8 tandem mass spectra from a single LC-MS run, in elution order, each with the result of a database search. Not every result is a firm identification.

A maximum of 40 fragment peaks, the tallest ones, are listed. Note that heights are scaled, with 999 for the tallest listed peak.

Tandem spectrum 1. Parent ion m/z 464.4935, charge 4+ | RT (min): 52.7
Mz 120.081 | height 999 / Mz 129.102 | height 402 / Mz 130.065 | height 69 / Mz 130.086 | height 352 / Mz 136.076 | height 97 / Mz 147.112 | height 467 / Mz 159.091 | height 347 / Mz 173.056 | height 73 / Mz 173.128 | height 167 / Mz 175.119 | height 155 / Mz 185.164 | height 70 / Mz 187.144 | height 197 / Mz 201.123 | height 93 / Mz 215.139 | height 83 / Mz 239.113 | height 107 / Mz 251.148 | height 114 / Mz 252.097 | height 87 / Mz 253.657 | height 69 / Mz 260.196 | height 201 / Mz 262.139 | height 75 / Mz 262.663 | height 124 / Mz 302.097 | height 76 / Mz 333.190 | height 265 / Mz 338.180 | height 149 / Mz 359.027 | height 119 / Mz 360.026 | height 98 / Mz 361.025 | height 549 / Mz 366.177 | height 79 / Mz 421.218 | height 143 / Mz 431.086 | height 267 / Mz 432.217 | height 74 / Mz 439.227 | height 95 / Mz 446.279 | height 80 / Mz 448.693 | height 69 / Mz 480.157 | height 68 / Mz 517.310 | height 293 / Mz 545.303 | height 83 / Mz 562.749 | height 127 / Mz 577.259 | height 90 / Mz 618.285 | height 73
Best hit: LDHANKENSDVIALWK isolated at M+2 (high, 90%)
Peak labels: y1-H2O+ at 129.102 | y1-NH3+ at 130.086 | y1+ at 147.112 | Imm-W at 159.091 | a2+ at 201.123 | y2+ at 333.190 | a3+ at 338.180 | b3+ at 366.177 | y3+ at 446.279 | y4+ at 517.310 | b10++ at 562.749

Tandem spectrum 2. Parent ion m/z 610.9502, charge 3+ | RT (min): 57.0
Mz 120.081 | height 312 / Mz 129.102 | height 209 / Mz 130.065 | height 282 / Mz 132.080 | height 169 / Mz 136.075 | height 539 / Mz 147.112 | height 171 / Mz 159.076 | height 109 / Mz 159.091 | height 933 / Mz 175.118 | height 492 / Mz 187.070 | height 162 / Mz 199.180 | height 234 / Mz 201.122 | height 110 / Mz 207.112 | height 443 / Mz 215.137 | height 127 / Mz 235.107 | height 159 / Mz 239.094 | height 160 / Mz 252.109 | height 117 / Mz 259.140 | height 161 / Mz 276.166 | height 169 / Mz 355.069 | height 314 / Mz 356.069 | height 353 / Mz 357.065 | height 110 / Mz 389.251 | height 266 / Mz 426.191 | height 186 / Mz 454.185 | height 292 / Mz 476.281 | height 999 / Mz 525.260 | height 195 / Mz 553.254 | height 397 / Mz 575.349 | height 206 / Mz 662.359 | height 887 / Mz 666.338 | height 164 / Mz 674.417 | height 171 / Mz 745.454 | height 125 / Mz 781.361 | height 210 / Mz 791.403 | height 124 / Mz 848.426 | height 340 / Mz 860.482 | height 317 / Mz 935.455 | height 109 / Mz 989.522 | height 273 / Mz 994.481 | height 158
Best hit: MANHVLDN[+0.9840]SGEWSLTR (very high, 98%)
Peak labels: int. GE-CO at 159.076 | Imm-W at 159.091 | y1+ at 175.118 | int. GE at 187.070 | int. SL at 201.122 | int. LT at 215.137 | int. NH at 252.109 | y2-NH3+ at 259.140 | y2+ at 276.166 | y3+ at 389.251 | a4+ at 426.191 | b4+ at 454.185 | y4+ at 476.281 | a5+ at 525.260 | b5+ at 553.254 | y5+ at 662.359 | b6+ at 666.338 | b7+ at 781.361 | y6+ at 791.403 | y7+ at 848.426 | y8+ at 935.455

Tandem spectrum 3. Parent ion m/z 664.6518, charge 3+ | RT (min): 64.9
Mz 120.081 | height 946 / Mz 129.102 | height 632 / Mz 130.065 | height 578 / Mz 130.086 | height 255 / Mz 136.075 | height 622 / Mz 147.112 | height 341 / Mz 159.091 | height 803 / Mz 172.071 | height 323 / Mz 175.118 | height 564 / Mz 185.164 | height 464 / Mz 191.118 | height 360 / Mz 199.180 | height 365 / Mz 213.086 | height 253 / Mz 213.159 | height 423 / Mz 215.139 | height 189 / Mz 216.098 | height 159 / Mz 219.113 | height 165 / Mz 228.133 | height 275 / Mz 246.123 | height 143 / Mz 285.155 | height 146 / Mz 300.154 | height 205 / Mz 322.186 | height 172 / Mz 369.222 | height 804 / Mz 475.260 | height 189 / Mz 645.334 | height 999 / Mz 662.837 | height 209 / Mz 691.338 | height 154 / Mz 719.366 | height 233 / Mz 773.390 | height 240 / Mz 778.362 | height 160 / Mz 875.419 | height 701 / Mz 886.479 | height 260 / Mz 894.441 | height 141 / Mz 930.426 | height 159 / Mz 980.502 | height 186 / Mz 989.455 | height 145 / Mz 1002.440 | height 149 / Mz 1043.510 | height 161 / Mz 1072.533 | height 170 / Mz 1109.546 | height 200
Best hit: VIIYDPDWNPSTDTQAR isolated at M+1 (high, 90%)
Peak labels: Imm-Y at 136.075 | Imm-W at 159.091 | y1+ at 175.118 | a2+ at 185.164 | b2+ at 213.159 | y4+ at 475.260 | y6+ at 691.338 | y7+ at 778.362 | y8+ at 875.419 | y9+ at 989.455

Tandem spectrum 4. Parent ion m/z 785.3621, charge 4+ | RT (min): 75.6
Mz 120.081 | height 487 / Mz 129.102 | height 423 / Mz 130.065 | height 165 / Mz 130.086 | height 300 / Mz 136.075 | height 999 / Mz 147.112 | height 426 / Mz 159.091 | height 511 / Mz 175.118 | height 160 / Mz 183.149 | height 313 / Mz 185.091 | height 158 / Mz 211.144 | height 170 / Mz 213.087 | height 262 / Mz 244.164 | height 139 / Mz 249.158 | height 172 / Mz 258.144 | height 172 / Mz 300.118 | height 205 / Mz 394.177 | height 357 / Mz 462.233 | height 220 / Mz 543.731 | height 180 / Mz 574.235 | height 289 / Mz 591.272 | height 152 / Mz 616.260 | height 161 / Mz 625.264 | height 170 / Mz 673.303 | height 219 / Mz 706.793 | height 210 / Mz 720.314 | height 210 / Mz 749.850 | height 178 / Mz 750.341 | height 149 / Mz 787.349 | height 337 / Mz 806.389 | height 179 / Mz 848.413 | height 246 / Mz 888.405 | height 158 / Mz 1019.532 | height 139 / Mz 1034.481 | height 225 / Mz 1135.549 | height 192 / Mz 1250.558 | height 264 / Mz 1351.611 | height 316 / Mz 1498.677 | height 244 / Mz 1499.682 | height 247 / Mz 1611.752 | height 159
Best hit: IPDSHHVNPDSYYLFTDTWKEEWEK isolated at M+2 (very high, 98%)
Peak labels: Imm-F at 120.081 | y1-H2O+ at 129.102 | y1-NH3+ at 130.086 | Imm-Y at 136.075 | y1+ at 147.112 | Imm-W at 159.091 | a2+ at 183.149 | int. PD-CO at 185.091 | b2+ at 211.144 | int. PD at 213.087 | y2-H2O+ at 258.144 | int. PDS at 300.118 | y3+ at 462.233 | int. PDSHH at 574.235 | y4+ at 591.272 | b12-NH3++ at 673.303 | y5+ at 720.314 | y11++ at 749.850 | y12++ at 806.389 | y6+ at 848.413 | y7+ at 1034.481 | y8+ at 1135.549 | y9+ at 1250.558 | y10+ at 1351.611 | y11+ at 1498.677 | y11+ 13C at 1499.682 | y12+ at 1611.752

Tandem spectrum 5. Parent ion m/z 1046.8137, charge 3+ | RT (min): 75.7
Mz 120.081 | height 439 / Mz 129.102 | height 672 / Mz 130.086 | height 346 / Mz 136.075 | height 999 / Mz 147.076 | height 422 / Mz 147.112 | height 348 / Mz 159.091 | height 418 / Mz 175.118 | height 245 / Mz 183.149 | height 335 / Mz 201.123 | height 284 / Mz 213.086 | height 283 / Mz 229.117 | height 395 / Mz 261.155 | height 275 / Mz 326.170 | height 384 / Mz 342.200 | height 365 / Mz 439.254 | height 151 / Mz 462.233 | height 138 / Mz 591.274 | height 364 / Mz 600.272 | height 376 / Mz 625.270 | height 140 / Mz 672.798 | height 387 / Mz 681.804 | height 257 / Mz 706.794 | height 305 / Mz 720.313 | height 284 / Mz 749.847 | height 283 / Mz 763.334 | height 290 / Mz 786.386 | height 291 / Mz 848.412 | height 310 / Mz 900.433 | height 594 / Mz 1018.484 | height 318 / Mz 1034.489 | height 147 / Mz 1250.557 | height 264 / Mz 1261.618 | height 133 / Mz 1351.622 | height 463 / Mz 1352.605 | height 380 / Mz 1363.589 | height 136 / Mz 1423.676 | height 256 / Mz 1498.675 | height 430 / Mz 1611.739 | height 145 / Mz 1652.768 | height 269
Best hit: IPDSHHVNPDSYYLFTDTWKEEWEK isolated at M+2 (very high, 98%)
Peak labels: Imm-F at 120.081 | y1-H2O+ at 129.102 | y1-NH3+ at 130.086 | Imm-Y at 136.075 | y1+ at 147.112 | Imm-W at 159.091 | a2+ at 183.149 | int. PD at 213.086 | b3+ at 326.170 | y3+ at 462.233 | y4+ at 591.274 | b11++ at 600.272 | b12-H2O++ at 672.798 | b12++ at 681.804 | y5+ at 720.313 | y11++ at 749.847 | b13++ at 763.334 | b7+ at 786.386 | y6+ at 848.412 | b8+ at 900.433 | y7+ at 1034.489 | y9+ at 1250.557 | y10+ at 1351.622 | y11+ at 1498.675

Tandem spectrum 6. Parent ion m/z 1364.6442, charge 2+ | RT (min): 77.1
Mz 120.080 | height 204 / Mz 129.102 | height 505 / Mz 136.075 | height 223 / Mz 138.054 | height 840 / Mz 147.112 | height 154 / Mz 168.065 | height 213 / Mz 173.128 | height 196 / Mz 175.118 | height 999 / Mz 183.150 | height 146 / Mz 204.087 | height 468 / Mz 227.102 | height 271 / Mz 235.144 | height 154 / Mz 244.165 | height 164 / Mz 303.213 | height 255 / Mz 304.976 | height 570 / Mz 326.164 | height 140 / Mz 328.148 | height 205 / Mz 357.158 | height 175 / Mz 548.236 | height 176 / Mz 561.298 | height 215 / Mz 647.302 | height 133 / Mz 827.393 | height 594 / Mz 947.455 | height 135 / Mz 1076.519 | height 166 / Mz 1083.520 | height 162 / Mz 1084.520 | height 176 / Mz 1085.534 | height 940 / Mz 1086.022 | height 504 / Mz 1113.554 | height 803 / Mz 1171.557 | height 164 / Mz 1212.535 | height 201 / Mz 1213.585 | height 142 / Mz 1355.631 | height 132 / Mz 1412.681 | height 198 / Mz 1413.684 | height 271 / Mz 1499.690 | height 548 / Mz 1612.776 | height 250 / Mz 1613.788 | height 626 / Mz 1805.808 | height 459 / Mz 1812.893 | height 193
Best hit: ALGSNDPMQ[+0.9840]SILSSLEQQHEEEKR isolated at M+1 (moderate, 80%); or ALGSN[+0.9840]DPMQSILSSLEQQHEEEKR isolated at M+1 (very low, 10%)
Peak labels (first sequence): y1+ at 175.118 | y2+ at 303.213 | y4+ at 561.298 | y6+ at 827.393 | y18-H2O++ at 1076.519 | y8+ at 1083.520 | y8+ 13C at 1084.520 | y18++ at 1085.534 | prec-NH3++ at 1355.631 | y11+ at 1412.681 | y11+ 13C at 1413.684 | y12+ at 1499.690 | y13+ at 1612.776 | y13+ 13C at 1613.788 | y15+ at 1812.893

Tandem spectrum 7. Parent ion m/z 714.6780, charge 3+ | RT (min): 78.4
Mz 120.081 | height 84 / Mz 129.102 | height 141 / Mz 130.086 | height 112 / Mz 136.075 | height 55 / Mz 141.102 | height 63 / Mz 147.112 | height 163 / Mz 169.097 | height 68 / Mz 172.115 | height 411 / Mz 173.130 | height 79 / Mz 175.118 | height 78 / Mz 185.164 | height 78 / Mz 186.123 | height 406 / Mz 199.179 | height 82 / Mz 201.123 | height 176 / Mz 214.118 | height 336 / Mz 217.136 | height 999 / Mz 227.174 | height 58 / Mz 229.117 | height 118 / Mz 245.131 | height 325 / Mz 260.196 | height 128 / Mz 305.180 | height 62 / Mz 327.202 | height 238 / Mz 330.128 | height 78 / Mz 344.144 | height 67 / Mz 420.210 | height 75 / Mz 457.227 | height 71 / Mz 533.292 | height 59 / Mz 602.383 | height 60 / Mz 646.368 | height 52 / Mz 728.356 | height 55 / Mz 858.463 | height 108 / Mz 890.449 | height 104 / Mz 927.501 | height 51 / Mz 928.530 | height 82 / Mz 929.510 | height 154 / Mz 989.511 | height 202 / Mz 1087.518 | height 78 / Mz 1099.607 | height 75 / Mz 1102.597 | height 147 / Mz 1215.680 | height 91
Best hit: MLVDDIGDVTITNDGATILK, carrying a calcium ion in place of two protons (+37.947 Da) at an undetermined site (low, 40%)
Peak labels: y1-H2O+ at 129.102 | y1-NH3+ at 130.086 | y1+ at 147.112 | a2+ at 217.136 | b2+ at 245.131 | y2+ at 260.196 | int. VDD at 330.128 | int. DDI at 344.144 | y6+ at 602.383 | y14++ at 728.356

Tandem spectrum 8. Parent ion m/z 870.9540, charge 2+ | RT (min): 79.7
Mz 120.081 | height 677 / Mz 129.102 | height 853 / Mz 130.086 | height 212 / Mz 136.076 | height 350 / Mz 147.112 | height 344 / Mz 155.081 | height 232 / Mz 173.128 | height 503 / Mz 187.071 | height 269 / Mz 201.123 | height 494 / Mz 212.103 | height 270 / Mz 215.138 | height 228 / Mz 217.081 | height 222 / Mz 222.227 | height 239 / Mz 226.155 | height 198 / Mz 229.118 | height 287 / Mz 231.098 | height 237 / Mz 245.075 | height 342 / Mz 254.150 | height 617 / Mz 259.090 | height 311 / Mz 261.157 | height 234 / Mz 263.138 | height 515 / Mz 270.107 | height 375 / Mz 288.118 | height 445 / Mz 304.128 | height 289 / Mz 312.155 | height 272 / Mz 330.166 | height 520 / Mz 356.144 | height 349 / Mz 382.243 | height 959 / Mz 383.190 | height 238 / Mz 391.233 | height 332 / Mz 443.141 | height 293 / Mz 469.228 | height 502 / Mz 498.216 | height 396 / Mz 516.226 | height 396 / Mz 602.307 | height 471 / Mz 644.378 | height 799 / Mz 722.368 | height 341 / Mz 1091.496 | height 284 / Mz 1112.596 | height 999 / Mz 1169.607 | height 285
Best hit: ADTLDLPEELPGVKPF (high, 90%)
Peak labels: Imm-F at 120.081 | b2+ at 187.071 | int. PGV at 254.150 | y2+ at 263.138 | b3-H2O+ at 270.107 | b3+ at 288.118 | int. DTL-H2O at 312.155 | int. DTL at 330.166 | int. PEE at 356.144 | int. PGVK at 382.243 | b4-H2O+ at 383.190 | y3+ at 391.233 | int. LPEE at 469.228 | b5-H2O+ at 498.216 | b5+ at 516.226 | y6+ at 644.378 | y10+ at 1112.596

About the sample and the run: The sample was sourced from Mus musculus. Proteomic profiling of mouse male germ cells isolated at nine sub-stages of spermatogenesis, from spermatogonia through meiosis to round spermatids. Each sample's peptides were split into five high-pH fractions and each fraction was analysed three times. Sample details: material: male germ cells; fraction: fraction 2. Protein cleavage by trypsin. Acquisition: HCD on Q Exactive HF.